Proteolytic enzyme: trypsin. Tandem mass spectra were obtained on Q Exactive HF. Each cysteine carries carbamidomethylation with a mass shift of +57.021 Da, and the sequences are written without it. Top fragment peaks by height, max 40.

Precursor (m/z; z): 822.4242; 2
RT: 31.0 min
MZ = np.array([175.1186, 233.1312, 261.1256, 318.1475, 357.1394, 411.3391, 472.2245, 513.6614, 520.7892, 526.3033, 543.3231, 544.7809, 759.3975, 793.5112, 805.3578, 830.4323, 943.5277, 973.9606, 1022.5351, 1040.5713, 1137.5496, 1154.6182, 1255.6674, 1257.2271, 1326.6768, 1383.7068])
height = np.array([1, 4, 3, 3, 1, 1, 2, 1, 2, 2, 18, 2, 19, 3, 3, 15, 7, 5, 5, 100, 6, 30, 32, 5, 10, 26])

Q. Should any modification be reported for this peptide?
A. Yes, the following: oxidation on M1.

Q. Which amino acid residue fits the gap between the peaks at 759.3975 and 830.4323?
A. The interval measures 71.0348 and matches alanine (A), residue mass 71.0371.

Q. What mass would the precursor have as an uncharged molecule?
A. It is 1642.834 Da, since (m/z − 1.00728) × 2 gives that value.

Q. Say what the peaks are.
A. 175.1186 is y1, 543.3231 is y5, 759.3975 is y7, 830.4323 is y8, 943.5277 is y9, 1040.5713 is y10, 520.7892 is y10²⁺, 1154.6182 is y11, 1255.6674 is y12, 1383.7068 is y14, 261.1256 is b2, 318.1475 is b3, 526.3033 is y5-NH3, 472.2245 is b5-H2O, 233.1312 is a2

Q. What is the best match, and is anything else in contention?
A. M(+15.99)IGATNPLASEPGTIR 0.99

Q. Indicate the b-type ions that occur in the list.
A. b2 and b3.

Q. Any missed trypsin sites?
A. None present.

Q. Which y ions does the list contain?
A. y1, y5, y7, y8, y9, y10, y11, y12 and y14.

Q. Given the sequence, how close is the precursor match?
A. Error -0.6 ppm vs. calculated m/z 822.4247.